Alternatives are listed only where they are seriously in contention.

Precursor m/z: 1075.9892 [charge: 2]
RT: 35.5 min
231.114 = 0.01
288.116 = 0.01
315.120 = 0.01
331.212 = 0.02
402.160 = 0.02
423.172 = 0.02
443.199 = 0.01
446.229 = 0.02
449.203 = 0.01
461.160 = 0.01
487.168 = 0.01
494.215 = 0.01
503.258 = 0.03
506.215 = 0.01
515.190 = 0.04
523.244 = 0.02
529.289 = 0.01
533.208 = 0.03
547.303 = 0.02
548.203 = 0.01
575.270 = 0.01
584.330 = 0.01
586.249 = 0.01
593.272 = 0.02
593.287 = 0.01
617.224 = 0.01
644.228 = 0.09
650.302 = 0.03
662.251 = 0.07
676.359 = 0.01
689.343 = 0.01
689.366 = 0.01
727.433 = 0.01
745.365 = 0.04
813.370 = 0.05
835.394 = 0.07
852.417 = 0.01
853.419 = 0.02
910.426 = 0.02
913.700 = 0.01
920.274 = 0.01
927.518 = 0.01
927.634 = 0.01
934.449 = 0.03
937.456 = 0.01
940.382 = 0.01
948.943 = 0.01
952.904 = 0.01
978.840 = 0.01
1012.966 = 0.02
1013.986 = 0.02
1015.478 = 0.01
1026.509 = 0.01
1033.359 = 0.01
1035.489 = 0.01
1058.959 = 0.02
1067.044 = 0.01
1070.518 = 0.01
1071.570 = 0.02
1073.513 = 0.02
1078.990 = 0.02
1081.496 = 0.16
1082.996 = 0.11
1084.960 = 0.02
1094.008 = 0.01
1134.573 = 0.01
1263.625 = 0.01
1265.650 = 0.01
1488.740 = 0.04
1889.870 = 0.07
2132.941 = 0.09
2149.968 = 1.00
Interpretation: GAM(ox)FAVGYQEQTYSVGDVGR (90%)
Modifications: oxidation on M3
Calculated mass: 2149.9739 Da
Share of listed intensity explained: 12%
Backbone bonds with an ion: 10 of 19
Source protein: Lipoprotein (CCNA_03167, A0A0H3CCJ3)
Protein positions: 163-182
Protein's organism: Caulobacter vibrioides
Measured neutral mass: 2149.964 Da
Order not shown by the fragments: G1-F4, Q9-T12, S14-V15, V18-R20
Fragment annotation: 835.394 [y8-NH3+], 813.370 [b8+], 503.258 [y5+], 650.302 [b7+], 423.172 [b4+], 593.272 [b6+], 446.229 [y4+], 331.212 [y3+], 852.417 [y8+], 575.270 [b6-H2O+], 689.366 [y7+], 494.215 [b5+], 584.330 [y6-H2O+]

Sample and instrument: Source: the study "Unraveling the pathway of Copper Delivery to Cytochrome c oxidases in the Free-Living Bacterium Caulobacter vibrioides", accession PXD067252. Sample source (organism): Caulobacter vibrioides NA1000. Experimental condition: strain: NA1000; material: whole cells. Enzyme used for proteolysis: trypsin. The spectra were recorded on timsTOF Pro.